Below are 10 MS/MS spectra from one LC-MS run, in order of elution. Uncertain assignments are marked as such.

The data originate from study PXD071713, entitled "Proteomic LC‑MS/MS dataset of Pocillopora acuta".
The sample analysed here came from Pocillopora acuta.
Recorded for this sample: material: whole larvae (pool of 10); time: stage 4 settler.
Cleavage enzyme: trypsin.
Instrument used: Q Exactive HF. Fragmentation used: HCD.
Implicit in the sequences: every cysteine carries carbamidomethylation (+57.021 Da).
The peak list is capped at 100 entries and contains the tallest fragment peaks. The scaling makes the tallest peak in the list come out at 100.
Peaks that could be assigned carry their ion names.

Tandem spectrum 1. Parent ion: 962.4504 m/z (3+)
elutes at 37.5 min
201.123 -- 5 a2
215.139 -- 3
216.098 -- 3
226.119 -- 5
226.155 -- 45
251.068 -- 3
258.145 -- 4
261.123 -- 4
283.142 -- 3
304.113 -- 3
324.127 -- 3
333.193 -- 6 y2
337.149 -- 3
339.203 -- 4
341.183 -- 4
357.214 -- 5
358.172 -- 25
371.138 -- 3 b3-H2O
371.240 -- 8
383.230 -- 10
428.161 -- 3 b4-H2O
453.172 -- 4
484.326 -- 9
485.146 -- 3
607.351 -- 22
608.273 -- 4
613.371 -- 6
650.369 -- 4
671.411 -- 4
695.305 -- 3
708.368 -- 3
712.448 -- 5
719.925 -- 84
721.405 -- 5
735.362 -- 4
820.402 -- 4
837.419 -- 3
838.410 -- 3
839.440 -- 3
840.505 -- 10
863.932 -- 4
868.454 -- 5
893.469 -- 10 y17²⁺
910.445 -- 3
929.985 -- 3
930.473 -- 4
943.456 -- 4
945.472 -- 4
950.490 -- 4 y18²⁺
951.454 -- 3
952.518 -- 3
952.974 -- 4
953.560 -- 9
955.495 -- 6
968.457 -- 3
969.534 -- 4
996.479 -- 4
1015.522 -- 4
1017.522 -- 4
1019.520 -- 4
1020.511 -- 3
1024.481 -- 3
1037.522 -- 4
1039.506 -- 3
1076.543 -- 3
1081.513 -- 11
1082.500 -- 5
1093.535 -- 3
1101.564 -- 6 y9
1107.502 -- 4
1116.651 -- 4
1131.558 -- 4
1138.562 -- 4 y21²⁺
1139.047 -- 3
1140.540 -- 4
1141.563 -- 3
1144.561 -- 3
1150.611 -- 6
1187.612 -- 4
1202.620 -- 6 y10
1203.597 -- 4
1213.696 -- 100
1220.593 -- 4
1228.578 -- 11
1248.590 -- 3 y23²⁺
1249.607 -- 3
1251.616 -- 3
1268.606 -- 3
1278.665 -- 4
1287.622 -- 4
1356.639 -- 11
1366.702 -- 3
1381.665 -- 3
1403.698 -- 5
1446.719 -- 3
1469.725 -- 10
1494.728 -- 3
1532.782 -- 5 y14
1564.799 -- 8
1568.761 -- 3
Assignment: EVCGYNFDNPGVSSGVTGHFTQVVWK selected as M+1
Match confidence: 0.80
Not ruled out: -

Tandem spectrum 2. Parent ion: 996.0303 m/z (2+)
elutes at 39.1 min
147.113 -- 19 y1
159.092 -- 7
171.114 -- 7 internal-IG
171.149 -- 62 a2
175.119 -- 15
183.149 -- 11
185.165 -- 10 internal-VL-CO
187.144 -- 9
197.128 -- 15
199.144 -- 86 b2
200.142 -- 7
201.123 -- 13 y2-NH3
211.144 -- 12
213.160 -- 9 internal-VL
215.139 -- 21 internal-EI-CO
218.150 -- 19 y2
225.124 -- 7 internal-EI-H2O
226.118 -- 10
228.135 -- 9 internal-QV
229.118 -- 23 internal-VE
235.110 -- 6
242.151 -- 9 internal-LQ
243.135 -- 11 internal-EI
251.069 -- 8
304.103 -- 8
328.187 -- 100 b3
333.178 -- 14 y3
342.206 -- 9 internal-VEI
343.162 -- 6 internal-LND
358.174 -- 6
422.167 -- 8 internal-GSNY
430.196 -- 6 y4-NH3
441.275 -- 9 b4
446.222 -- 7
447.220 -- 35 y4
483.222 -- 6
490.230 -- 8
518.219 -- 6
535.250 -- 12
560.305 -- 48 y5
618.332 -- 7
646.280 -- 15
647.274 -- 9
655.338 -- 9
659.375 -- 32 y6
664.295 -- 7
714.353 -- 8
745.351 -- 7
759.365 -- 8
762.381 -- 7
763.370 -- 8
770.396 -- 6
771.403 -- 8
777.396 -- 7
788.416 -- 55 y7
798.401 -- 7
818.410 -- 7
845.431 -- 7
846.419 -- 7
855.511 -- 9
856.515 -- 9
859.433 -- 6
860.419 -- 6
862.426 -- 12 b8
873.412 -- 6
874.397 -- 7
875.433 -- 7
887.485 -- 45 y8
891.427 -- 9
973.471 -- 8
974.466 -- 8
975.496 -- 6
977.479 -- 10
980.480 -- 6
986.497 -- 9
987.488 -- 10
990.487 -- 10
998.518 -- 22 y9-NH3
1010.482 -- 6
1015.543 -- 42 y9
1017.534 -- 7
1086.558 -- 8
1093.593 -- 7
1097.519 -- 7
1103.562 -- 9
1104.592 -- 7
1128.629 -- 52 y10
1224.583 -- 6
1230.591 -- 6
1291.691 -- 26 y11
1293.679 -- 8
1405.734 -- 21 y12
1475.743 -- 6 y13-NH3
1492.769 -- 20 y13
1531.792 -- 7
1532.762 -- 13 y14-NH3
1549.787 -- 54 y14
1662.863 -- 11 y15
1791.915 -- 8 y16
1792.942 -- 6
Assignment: VVEIGSNYLQVEVLNDAK selected as M+1
Match confidence: 0.99
Not ruled out: -
Molecular formula: C88H144N22O30
Matched intensity: 66%
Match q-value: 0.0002

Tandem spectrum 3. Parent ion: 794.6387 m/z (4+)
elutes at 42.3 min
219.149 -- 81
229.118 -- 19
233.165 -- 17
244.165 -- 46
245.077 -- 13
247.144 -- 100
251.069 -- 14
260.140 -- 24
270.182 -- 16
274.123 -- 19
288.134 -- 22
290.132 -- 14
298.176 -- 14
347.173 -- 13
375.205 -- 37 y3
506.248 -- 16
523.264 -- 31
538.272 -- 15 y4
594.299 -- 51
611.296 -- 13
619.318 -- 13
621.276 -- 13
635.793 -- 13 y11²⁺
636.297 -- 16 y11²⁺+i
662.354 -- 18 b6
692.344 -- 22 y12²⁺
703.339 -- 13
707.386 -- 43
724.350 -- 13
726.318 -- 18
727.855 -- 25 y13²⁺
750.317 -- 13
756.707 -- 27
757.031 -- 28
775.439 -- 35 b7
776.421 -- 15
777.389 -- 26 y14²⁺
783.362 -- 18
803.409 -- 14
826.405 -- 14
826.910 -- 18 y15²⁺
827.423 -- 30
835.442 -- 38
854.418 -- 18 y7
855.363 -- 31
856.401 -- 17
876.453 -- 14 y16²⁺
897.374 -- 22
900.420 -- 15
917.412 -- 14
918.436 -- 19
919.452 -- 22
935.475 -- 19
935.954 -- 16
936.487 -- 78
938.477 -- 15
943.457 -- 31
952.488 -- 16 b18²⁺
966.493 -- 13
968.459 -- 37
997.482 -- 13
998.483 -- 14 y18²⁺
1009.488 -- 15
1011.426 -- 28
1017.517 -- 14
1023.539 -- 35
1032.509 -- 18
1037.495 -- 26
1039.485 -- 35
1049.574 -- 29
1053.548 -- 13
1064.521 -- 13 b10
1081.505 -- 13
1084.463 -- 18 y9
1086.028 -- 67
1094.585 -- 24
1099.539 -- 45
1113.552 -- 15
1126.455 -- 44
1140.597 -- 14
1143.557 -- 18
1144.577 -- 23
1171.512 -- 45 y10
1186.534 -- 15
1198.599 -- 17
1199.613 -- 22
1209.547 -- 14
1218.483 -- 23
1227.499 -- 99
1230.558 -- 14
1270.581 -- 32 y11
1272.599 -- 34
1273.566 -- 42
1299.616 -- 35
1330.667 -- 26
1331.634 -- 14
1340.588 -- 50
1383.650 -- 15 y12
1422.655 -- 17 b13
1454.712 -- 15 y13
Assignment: KLDTFGLSSDNDEVVVAIVSDDGMKYPMK selected as M+2
Match confidence: 0.95
Not ruled out: -
Molecular formula: C138H221N33O48S2
Matched intensity: 18%
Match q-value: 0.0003

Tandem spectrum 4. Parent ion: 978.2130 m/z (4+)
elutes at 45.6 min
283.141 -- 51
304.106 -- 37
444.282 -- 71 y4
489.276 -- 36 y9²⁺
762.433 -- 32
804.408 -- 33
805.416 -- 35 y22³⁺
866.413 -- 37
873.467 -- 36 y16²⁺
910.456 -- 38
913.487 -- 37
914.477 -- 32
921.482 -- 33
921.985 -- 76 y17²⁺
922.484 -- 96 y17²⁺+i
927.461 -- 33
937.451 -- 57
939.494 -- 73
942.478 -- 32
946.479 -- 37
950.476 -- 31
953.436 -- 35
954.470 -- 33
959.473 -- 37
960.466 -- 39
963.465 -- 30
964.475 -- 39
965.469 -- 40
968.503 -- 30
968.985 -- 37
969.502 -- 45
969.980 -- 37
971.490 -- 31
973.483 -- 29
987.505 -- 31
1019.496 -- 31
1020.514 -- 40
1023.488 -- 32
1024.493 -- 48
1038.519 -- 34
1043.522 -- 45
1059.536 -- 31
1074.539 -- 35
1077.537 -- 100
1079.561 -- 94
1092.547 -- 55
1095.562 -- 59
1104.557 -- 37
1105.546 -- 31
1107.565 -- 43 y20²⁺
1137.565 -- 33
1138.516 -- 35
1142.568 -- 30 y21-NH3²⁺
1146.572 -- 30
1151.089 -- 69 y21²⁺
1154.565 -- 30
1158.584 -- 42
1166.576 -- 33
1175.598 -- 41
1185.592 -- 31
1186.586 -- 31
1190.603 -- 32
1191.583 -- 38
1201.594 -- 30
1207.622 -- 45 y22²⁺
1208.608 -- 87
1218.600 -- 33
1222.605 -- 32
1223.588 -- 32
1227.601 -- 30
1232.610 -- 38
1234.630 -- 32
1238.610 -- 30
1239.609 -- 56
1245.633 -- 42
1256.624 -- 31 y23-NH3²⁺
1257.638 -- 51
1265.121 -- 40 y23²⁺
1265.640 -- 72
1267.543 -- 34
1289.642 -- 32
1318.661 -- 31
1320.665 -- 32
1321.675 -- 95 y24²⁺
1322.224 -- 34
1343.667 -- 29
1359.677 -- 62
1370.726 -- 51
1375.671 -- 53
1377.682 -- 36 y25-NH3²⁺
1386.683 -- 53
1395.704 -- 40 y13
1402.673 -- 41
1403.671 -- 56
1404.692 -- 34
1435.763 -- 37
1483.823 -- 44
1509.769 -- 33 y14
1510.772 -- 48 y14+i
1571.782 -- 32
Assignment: SDSGADYDQVVEIDLSELEPHVNGPYTPDLAHPISK selected as M+2
Match confidence: 0.50
Not ruled out: SDSGADYDQ[Deamidated]VVEIDLSELEPHVNGPYTPDLAHPISK selected as M+1 (confidence 0.30); SDSGADYDQVVEIDLSELEPHVN[Deamidated]GPYTPDLAHPISK selected as M+1 (confidence 0.05)

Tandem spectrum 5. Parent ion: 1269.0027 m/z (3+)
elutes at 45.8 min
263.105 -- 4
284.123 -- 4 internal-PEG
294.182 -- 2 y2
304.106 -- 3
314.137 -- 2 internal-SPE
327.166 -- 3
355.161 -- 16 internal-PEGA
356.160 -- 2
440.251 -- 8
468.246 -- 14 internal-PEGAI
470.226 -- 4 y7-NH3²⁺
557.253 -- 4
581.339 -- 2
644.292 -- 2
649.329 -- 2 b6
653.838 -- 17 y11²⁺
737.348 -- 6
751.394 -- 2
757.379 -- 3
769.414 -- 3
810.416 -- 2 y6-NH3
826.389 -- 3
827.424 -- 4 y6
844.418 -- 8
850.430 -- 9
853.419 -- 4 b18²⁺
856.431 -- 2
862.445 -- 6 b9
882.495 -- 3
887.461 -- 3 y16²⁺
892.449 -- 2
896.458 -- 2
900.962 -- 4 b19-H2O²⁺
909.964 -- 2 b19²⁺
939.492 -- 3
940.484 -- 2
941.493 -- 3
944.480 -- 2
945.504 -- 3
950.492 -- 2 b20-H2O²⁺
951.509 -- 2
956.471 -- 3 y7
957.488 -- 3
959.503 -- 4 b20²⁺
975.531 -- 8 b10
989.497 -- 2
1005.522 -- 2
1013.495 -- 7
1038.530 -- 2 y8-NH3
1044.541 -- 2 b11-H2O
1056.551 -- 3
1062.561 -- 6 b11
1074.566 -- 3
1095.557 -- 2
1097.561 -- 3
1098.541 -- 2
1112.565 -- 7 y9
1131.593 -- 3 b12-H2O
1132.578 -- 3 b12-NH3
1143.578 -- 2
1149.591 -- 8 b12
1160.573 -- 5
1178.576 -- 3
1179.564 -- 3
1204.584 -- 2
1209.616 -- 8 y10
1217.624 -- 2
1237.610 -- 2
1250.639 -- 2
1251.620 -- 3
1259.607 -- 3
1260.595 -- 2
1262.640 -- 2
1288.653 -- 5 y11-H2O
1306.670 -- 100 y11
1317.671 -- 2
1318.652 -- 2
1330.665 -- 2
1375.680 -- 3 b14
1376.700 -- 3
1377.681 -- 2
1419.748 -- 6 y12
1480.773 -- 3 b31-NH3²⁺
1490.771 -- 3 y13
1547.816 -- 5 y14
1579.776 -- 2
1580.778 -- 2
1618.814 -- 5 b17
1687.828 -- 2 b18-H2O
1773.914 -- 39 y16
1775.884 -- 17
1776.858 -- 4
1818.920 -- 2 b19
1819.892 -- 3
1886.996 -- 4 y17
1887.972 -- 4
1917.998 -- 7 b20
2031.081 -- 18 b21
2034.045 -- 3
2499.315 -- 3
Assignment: GKFTSQGGVLSSPESGVSIVIPEGAIPPGVEQEIYFK selected as M+1
Match confidence: 0.98
Not ruled out: -
Molecular formula: C173H271N41O55
Matched intensity: 64%
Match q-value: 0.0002

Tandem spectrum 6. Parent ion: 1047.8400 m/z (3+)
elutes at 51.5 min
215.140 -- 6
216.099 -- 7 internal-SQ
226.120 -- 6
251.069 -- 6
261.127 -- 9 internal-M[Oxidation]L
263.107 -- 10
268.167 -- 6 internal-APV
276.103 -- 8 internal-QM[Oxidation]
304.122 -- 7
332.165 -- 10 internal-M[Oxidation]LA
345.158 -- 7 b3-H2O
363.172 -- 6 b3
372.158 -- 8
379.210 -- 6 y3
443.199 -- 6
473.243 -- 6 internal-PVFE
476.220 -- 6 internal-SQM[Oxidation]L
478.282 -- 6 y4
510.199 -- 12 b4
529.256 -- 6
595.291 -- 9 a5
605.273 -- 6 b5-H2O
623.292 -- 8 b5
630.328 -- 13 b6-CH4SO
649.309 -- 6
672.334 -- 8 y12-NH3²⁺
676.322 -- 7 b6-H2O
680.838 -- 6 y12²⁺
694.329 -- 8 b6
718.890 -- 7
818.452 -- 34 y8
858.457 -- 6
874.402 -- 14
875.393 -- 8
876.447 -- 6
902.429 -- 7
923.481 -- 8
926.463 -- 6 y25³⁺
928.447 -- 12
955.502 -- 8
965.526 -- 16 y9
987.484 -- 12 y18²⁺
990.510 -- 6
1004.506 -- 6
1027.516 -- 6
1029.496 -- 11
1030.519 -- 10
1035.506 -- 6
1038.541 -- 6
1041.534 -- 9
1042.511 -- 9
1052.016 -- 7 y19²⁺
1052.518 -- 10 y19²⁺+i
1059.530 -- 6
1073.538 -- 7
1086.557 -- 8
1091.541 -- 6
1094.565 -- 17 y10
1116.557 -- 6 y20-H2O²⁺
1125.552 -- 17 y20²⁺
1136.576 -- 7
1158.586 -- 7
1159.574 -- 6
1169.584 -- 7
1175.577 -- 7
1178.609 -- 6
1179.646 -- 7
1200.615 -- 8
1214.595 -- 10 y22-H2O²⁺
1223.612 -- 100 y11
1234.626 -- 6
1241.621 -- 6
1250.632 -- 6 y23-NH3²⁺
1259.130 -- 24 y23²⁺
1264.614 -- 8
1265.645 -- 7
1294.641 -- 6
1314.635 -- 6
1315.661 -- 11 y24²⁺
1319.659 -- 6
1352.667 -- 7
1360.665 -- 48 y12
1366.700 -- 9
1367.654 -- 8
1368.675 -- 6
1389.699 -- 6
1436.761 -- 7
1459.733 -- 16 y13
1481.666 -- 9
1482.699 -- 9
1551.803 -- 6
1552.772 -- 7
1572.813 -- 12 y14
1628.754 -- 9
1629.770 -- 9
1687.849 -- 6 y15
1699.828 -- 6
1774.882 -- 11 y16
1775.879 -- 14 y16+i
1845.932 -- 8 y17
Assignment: FSQM[Oxidation]LAPVFEQASDLVHEEFPSGVVFGR selected as M+2
Match confidence: 0.99
Not ruled out: -
Molecular formula: C143H211N35O43S
Matched intensity: 56%
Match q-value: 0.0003

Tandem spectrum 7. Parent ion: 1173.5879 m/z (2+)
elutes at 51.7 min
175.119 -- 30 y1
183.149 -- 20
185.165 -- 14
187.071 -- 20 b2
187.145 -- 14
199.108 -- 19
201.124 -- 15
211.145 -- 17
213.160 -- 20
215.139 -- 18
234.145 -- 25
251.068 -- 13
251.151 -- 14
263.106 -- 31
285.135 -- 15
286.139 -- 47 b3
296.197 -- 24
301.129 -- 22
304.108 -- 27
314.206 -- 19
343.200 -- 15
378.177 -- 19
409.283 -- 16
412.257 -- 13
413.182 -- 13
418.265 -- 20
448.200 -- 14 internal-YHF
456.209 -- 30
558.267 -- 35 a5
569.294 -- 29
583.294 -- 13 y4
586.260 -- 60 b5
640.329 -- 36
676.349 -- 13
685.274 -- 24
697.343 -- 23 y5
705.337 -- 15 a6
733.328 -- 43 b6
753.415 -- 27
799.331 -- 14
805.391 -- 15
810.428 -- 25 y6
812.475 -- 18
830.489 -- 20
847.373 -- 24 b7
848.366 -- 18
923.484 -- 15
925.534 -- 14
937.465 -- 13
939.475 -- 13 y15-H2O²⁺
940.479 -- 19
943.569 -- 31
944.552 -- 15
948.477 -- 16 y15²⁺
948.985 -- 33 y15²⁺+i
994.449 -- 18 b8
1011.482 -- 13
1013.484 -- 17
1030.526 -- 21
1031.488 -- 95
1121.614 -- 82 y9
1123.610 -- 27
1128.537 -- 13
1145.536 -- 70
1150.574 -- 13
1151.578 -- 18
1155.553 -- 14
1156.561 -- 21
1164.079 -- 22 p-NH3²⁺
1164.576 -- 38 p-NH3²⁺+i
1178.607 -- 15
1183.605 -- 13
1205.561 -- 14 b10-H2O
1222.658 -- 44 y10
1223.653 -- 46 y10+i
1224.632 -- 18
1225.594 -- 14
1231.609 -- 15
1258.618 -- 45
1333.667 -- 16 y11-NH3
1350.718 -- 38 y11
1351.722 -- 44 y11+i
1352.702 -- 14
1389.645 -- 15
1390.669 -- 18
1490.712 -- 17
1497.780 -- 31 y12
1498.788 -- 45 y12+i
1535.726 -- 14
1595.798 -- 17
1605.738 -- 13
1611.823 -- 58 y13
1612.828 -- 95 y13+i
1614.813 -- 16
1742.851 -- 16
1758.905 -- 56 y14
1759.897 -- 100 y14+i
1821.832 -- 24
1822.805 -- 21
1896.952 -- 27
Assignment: DAVYHFNFQTPTLLNFFNR selected as M+2
Match confidence: 0.99
Not ruled out: -
Molecular formula: C111H154N28O29
Matched intensity: 45%
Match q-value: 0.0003

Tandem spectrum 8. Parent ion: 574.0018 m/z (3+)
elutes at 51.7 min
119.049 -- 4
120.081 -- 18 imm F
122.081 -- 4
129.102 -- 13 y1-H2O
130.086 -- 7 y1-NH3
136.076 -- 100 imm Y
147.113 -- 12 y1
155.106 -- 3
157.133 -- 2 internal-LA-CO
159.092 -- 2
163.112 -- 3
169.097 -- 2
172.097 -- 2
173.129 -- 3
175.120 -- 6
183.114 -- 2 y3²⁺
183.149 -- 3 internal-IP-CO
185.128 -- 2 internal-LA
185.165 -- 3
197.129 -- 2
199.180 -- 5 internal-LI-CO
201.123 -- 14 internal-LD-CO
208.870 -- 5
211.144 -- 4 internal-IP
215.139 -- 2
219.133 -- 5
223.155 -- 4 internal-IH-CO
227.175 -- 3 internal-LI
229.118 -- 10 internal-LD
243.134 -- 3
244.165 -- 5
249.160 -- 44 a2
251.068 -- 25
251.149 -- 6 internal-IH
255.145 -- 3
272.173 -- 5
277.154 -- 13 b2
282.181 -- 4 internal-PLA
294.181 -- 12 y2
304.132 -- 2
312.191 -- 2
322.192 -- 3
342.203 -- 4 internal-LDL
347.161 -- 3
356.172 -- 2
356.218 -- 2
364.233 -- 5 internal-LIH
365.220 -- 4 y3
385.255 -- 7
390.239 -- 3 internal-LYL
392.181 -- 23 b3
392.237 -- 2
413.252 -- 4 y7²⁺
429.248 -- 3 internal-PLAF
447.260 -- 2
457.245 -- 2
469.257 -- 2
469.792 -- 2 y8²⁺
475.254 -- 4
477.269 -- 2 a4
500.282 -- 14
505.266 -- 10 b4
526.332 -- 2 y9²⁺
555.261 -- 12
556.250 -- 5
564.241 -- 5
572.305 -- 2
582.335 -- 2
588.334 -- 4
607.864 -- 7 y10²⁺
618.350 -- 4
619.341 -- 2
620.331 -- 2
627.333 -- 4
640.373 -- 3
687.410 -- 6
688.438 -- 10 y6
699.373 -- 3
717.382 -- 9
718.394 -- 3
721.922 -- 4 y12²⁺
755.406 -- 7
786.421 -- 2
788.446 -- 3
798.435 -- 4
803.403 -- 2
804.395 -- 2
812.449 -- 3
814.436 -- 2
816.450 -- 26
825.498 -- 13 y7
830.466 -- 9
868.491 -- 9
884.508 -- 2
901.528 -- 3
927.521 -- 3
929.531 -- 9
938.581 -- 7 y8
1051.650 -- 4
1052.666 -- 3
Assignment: YLDLYLIHIPLAFK selected as M+1
Match confidence: 0.99
Not ruled out: -
Molecular formula: C87H131N17O19
Matched intensity: 56%
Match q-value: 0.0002

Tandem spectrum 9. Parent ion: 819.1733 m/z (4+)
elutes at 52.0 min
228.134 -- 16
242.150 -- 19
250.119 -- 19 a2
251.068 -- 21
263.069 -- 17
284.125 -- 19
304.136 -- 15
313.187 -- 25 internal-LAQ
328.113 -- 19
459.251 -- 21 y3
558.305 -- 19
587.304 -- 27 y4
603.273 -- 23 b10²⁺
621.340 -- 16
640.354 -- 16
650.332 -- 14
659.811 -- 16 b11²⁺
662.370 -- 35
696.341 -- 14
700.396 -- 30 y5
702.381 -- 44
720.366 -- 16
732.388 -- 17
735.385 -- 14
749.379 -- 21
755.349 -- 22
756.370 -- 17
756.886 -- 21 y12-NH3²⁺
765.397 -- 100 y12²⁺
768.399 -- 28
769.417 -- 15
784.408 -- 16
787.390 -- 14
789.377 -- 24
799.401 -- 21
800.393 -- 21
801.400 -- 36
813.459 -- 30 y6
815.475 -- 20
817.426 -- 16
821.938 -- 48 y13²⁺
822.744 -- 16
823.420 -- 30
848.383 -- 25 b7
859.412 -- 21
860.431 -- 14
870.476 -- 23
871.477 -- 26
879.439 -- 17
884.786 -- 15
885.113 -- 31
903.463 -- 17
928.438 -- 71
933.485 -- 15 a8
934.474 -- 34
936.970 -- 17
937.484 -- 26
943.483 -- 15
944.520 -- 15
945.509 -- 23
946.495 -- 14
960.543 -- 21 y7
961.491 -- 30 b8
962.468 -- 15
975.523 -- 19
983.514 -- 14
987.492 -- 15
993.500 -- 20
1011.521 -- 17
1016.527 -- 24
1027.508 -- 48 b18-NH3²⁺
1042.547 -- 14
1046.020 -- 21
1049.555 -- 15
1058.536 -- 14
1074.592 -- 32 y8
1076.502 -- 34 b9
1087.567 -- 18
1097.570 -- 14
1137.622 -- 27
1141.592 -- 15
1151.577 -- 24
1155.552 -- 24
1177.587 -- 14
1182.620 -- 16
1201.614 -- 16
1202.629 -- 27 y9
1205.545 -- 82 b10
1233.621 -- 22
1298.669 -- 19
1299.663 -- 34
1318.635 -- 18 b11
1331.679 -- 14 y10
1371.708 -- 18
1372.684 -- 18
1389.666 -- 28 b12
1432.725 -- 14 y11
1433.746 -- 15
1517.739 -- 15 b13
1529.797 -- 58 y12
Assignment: NYDGRLEIDELAQILPTEQNFLLQFHR selected as M+1
Match confidence: 0.98
Not ruled out: -
Molecular formula: C147H226N40O45
Matched intensity: 35%
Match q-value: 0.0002

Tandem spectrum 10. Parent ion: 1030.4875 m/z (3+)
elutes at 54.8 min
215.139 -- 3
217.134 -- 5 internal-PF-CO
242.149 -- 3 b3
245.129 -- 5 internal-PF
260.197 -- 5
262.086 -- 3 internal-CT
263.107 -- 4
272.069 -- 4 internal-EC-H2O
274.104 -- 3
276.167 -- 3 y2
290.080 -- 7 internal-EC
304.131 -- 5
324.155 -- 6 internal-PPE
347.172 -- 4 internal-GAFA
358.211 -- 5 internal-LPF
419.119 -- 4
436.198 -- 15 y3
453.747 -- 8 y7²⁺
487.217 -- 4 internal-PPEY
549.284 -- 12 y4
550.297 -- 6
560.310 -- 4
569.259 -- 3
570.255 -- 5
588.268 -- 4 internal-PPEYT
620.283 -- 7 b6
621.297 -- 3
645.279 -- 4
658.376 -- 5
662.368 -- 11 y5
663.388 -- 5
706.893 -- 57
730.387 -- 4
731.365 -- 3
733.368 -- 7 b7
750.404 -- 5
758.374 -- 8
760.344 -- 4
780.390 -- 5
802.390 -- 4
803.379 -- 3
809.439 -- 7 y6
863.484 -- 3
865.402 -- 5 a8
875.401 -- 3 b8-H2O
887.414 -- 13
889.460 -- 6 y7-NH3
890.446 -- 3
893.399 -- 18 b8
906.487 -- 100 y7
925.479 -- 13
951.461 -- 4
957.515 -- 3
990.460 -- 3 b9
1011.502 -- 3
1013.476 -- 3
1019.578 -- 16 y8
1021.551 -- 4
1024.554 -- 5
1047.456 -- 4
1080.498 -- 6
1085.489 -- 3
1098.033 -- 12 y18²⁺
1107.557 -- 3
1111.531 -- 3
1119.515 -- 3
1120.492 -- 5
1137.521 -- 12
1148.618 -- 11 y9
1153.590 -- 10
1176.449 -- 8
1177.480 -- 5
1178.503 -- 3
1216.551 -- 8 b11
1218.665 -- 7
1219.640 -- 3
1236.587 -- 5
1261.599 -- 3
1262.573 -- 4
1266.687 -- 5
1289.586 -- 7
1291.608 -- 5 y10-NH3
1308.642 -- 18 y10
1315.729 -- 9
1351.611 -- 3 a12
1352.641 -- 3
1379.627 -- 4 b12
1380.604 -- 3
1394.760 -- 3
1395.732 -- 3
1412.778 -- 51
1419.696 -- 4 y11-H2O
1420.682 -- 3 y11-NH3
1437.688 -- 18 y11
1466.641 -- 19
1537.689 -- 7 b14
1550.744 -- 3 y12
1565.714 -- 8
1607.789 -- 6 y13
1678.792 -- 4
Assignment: IGAFACLCPPEYTGIECELPFLLCTR selected as M+2
Match confidence: 0.99
Not ruled out: -
Molecular formula: C137H211N33O40S4
Matched intensity: 48%
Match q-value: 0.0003